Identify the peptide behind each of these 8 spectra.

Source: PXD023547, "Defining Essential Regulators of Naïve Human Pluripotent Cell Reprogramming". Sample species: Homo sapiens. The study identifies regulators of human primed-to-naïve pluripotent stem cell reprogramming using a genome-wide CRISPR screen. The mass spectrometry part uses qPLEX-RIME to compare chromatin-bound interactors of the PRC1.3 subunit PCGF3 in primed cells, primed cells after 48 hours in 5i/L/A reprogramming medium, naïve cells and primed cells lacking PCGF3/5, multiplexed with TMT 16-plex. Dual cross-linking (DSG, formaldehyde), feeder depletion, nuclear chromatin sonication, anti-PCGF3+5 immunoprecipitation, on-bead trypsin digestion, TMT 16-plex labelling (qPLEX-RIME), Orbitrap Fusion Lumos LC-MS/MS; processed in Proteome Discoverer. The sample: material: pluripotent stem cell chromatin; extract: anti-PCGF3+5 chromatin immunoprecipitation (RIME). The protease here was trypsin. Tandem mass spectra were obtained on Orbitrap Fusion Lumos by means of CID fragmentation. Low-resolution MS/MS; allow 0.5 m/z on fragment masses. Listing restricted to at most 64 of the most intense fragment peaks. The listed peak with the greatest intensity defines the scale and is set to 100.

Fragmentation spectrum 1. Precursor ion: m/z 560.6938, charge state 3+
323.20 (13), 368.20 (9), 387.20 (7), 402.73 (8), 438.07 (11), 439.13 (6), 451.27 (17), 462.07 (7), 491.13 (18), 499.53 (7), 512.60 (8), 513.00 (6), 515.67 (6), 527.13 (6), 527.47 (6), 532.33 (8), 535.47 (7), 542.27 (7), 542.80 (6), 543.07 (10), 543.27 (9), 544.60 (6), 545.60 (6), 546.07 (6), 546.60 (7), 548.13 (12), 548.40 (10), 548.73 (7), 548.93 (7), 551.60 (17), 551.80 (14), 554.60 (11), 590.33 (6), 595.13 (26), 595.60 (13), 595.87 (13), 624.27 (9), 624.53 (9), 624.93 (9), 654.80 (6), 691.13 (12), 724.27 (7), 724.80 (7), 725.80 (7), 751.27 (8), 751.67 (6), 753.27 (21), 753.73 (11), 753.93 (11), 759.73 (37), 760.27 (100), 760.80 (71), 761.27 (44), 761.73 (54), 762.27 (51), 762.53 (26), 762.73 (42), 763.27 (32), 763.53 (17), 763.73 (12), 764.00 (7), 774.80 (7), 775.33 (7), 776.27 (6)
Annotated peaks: y7^2 (551.80), y8^2 +S (595.60), b2 +[TMTpro]-AD (491.13), b9^2 (753.93)
Assignment: [TMTpro]-ADSLLAVVK[TMTpro]R
Match probability: 0.90
Other contenders: none found
Chemical formula: C63[13C]14H136N16[15N]4O20 | Cleavages seen: 3 of 9

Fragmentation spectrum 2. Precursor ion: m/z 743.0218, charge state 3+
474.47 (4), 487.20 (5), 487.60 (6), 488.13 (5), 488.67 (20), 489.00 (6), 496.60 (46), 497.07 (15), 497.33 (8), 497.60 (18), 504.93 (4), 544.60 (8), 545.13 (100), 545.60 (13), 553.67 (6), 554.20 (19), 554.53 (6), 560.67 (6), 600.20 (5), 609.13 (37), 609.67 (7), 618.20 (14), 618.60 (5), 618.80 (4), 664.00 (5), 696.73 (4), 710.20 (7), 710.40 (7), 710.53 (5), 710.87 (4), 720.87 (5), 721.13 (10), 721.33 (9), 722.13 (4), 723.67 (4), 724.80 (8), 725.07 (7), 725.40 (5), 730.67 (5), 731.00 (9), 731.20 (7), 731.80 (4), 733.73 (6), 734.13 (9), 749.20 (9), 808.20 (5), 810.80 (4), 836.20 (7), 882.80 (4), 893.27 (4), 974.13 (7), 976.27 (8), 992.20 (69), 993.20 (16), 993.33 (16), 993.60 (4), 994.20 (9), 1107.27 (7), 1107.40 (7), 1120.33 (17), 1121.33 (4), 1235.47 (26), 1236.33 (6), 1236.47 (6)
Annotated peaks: y8 (721.13), y9 +S (808.20), y11 +PS (992.20), y11^2 (496.60), y12 +Q (1120.33), y12^2 (560.67), b6 (749.20), b7 +S (836.20), b8 +G (893.27), b10 +TL (1107.40), b10^2 (554.20), b11 +Q (1235.47), b11^2 (618.20), b13^2 +PS (710.20), b16^2 +SGG (810.80), b18^2 +GS (882.80), b9-18 (976.27), b11-18^2 (609.13), y11 iso1 (993.20), y12 iso1 (1121.33), b11 iso1 (1236.33)
Assignment: [TMTpro]-DGSGGASGTLQPSSGGGSSNSR
Match probability: 0.90
Other contenders: none found
Chemical formula: C80[13C]7H144N28[15N]2O38 | Cleavages seen: 9 of 21 | Protein: Cyclin-dependent kinase 12 (CDK12, Q9NYV4) | Organism: Homo sapiens

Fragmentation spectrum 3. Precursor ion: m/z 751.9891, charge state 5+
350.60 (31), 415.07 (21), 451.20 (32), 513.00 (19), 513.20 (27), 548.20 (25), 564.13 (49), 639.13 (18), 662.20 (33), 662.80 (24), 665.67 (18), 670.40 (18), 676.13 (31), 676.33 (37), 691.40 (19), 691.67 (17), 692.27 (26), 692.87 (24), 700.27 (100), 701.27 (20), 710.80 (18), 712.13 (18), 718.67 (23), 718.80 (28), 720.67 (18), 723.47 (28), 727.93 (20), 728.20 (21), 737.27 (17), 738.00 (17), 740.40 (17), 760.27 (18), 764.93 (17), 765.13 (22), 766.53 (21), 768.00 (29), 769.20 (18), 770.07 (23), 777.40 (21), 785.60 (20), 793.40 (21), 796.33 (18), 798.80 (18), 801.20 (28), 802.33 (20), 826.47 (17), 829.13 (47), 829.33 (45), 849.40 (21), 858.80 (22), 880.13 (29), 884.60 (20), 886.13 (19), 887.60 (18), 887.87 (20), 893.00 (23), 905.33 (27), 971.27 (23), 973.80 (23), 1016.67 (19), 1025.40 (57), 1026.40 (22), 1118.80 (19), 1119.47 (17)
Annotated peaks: y6 (700.27), y6^2 (350.60), y7 +T (801.20), y9 +GL (971.27), y14^2 (727.93), y15^2 +M (793.40), y22^2 (1118.80), b3 +[TMTpro]-GAM (564.13), b6 +PPA (829.13), b8 +PV (1025.40), b12^2 (676.33), b2-18 or b6^2 (415.07), y6 iso1 (701.27), b8 iso1 (1026.40)
Assignment: [TMTpro]-GAMPPAPVPAGTPAPPGPATMMPDGTLGLTPPTTER
Match probability: 0.90
Other contenders: none found
Chemical formula: C159[13C]7H268N40[15N]2O50S3 | Cleavages seen: 10 of 35 | Protein: Non-POU domain-containing octamer-binding protein (NONO, Q15233) | Organism: Homo sapiens

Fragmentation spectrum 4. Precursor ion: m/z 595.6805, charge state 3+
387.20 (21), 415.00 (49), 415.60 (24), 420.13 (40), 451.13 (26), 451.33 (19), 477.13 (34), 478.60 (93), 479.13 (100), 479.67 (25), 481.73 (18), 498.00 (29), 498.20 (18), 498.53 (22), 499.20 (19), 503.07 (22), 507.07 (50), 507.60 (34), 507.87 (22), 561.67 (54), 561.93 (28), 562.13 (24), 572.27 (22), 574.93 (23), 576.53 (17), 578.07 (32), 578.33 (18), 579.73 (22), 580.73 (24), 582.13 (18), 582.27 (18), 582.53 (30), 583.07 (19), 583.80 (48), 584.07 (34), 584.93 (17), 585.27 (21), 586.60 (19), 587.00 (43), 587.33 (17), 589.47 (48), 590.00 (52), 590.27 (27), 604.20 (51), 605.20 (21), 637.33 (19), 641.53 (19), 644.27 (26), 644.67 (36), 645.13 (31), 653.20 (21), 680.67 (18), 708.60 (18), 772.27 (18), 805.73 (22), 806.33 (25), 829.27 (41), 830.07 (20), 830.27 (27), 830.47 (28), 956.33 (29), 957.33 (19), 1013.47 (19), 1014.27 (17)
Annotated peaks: y4 (498.20), y5 +M[Oxidation] (645.13), y8 +PTI (956.33), y8^2 (479.13), y9 +G (1013.47), y9^2 (507.07), b2 +[TMTpro]-TP (503.07), b3 +T (604.20), b5 +PA (772.27), b6 +G (829.27), b10^2 (644.67), b13^2 +PLI (805.73), b9-18^2 (561.67), prec-18^3 (589.47), b3 iso1 (605.20), y8 iso1 (957.33)
Assignment: [TMTpro]-TPTPAGPTIM[Oxidation]PLIR
Match probability: 0.90
Other contenders: none found
Chemical formula: C74[13C]7H138N18[15N]2O22S | Cleavages seen: 7 of 13 | Protein: KH domain-containing RNA-binding protein QKI (QKI, Q96PU8) | Organism: Homo sapiens

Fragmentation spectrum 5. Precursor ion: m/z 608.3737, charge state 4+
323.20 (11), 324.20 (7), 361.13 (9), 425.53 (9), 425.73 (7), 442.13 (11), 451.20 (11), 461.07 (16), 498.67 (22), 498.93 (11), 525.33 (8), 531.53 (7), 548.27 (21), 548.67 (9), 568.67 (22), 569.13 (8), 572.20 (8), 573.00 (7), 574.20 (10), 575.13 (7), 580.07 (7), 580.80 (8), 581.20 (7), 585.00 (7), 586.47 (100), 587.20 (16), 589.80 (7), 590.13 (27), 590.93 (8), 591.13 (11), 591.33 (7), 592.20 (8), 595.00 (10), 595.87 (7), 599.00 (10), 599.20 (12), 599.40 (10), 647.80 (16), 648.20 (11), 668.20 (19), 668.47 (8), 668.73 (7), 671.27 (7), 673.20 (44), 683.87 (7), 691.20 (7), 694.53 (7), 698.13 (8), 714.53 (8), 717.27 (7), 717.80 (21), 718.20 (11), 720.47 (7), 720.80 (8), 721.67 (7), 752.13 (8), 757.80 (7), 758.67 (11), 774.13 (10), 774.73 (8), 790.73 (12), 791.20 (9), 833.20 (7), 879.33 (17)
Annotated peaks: y9^2 (668.47), y10^2 +V (717.80), y11^2 +I (774.73), b3 +[TMTpro]-VLG (574.20), b4 +V (673.20), b10^2 (648.20), b13^2 +SQA (791.20)
Assignment: [TMTpro]-VLGVPIIVQASQAEK[TMTpro]NR
Match probability: 0.99
Other contenders: none found
Chemical formula: C96[13C]14H190N26[15N]4O30 | Cleavages seen: 7 of 16 | Protein: RNA-binding protein 39 (RBM39, Q14498) | Organism: Homo sapiens

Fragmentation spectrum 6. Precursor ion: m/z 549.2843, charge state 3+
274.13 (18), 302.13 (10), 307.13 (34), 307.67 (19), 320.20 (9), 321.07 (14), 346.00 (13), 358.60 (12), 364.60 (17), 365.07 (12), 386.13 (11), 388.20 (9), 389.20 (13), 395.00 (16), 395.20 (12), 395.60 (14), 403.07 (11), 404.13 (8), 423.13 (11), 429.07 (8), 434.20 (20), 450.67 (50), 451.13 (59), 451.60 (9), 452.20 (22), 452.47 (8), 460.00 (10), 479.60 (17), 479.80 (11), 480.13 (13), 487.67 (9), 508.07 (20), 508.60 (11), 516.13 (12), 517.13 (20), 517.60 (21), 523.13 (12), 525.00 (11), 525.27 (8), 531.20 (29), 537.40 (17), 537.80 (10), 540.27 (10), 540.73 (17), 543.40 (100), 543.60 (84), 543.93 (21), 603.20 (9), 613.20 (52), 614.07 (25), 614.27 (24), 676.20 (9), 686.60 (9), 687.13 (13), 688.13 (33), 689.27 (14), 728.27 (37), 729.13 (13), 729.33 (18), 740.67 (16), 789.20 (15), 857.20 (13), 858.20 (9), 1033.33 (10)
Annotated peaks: y2 +VR (274.13), y3 +E (403.07), y4 +L (516.13), y5 +P (613.20), y5^2 (307.13), y6 +D (728.27), y6^2 (364.60), y7 +E (857.20), y7^2 (429.07), y8^2 +T (479.60), b2 +[TMTpro]-YG (525.27), b3 +Y (688.13), b4 +T (789.20), b6 +ED (1033.33), b6^2 (517.13), b5-18^2 (450.67), prec-18^3 (543.40), y5 iso1 (614.07), b3 iso1 (689.27), y6 iso1 (729.13), y7 iso1 (858.20)
Assignment: [TMTpro]-YGYTEDPLEVR
Match probability: 0.99
Other contenders: none found
Chemical formula: C68[13C]7H113N15[15N]2O24 | Cleavages seen: 8 of 10 | Protein: Zinc finger protein 638 (ZNF638, Q14966) | Organism: Homo sapiens

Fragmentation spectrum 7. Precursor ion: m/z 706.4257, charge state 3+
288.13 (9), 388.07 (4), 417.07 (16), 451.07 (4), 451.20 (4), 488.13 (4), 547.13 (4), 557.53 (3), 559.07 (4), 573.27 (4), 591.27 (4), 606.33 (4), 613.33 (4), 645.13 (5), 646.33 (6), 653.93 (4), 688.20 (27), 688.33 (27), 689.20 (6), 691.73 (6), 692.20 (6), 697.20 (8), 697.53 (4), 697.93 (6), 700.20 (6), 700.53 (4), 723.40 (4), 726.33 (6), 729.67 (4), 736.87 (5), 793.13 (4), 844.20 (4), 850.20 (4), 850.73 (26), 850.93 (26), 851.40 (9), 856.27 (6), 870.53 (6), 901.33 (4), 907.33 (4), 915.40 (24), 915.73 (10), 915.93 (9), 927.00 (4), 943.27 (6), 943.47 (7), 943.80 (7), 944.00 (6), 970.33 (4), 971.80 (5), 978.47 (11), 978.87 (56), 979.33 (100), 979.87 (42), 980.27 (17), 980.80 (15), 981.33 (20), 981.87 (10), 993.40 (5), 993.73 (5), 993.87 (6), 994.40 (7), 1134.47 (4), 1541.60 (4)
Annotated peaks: y2 +LR (288.13), y3 +E (417.07), y9^2 (697.93), y10^2 +G (726.33), b4 (723.40), b5 +F (870.53), b8^2 +LGK[TMTpro] (736.87), b10^2 +ID (850.93), b11^2 +E (915.40), prec-18^3 (700.53)
Assignment: [TMTpro]-TLFGFLGK[TMTpro]IDELR
Match probability: 0.99
Other contenders: none found
Chemical formula: C87[13C]14H163N19[15N]4O25 | Cleavages seen: 6 of 12 | Protein: Serine/arginine-rich splicing factor 11 (SRSF11, Q05519) | Organism: Homo sapiens

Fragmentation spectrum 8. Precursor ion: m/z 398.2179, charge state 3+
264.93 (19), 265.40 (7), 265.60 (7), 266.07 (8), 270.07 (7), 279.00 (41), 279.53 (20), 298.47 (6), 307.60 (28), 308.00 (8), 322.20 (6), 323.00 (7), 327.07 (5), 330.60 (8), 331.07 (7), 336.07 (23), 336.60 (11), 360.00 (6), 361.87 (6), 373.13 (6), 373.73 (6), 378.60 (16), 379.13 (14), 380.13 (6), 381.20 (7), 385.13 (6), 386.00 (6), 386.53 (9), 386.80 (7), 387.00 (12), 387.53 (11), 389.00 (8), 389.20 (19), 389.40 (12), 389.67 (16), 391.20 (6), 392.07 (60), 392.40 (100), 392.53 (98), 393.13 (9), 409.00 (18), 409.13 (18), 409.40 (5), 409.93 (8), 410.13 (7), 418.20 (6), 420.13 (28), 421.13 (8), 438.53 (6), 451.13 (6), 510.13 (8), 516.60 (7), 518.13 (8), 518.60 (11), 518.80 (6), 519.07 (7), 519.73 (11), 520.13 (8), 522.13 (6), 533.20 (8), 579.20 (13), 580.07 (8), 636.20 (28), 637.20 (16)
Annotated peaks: y3 +FSR (409.13), y4 +I (522.13), y5 +G (579.20), y6 +G (636.20), b1 +[TMTpro]-D (420.13), b2^2 +H (279.00), b3^2 +G (307.60), b4^2 +G (336.07), b7^2 +IFS (510.13), b1 iso1 (421.13)
Assignment: [TMTpro]-DHGGIFSR
Match probability: 0.98
Other contenders: none found
Chemical formula: C46[13C]7H82N14[15N]2O15 | Cleavages seen: 6 of 7 | Protein: Regulation of nuclear pre-mRNA domain-containing protein 2 (RPRD2, Q5VT52) | Organism: Homo sapiens